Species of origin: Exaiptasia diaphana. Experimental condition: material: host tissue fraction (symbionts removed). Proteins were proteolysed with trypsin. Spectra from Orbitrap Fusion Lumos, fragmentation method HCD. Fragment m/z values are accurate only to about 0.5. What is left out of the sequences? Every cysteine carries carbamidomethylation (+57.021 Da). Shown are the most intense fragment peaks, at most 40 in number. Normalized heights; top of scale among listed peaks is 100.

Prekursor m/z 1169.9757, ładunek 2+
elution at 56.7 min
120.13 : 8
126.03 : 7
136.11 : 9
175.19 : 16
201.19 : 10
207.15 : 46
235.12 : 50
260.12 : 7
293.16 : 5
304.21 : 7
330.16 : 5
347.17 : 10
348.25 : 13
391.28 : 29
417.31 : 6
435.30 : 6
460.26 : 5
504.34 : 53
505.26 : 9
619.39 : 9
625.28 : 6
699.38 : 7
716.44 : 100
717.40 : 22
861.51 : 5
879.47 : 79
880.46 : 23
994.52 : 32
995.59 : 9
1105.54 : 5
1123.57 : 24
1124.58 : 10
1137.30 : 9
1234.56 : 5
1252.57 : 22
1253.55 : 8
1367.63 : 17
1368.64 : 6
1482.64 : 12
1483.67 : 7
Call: SFISSGDYDDEEDYPDLSER (high, 99%)
Modifications: none | Molecular formula: C99H139N23O43 | Monoisotopic mass: 2337.9397 Da | Precursor error: -1.2 ppm | Bond coverage: 15 of 19 | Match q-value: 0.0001 | Source protein: EF-hand domain-containing protein (A0A913Y813) | Residues: 28-47 | Protein's organism: Exaiptasia diaphana | Measured neutral mass: 2337.937 Da | Order not fixed by the main ion series: S1-F2, S5-Y8
Peak assignments: y6 (716.44), y7 (879.47), y4 (504.34), b2 (235.12), a2 (207.15), y8 (994.52), y3 (391.28), y9 (1123.57), y7 isotope (880.46), y10 (1252.57), y6 isotope (717.40), y11 (1367.63), y1 (175.19), b3 (348.25), y12 (1482.64), y9 isotope (1124.58), y8 isotope (995.59), immonium Y (136.11), y5 (619.39), y4 isotope (505.26), immonium F (120.13), y10 isotope (1253.55), y2 (304.21), y12 isotope (1483.67), y6-17 (699.38), b4-18 (417.31), b4 (435.30), y11 isotope (1368.64), y7-18 (861.51), y10-18 (1234.56), y9-18 (1105.54), b3-18 (330.16)